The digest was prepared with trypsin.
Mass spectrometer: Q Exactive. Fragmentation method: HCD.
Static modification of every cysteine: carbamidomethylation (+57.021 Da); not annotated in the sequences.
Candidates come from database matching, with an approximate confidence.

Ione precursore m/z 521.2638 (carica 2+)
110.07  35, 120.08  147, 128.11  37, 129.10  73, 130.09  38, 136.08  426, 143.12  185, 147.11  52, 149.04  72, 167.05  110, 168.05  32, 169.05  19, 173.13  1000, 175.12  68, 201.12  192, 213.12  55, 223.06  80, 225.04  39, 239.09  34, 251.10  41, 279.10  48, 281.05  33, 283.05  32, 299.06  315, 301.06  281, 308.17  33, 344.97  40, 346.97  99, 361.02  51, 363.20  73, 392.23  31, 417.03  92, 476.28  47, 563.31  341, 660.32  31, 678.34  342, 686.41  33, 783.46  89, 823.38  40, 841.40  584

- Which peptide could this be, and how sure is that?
  SLYDSLTSR
Certainty: 99%

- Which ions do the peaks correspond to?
  - 136.08: imm. Y
- 173.13: a2+
- 175.12: y1+
- 201.12: b2+
- 251.10: int YD-CO
- 279.10: int YD
- 363.20: y3+
- 563.31: y5+
- 660.32: y6-H2O+
- 678.34: y6+
- 841.40: y7+

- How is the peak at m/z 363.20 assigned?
  Peak at m/z 363.20, assigned y3+: the last 3 residues (TSR), charge 1+.

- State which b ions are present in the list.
  b2.

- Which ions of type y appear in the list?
  y1, y3, y5, y6 and y7.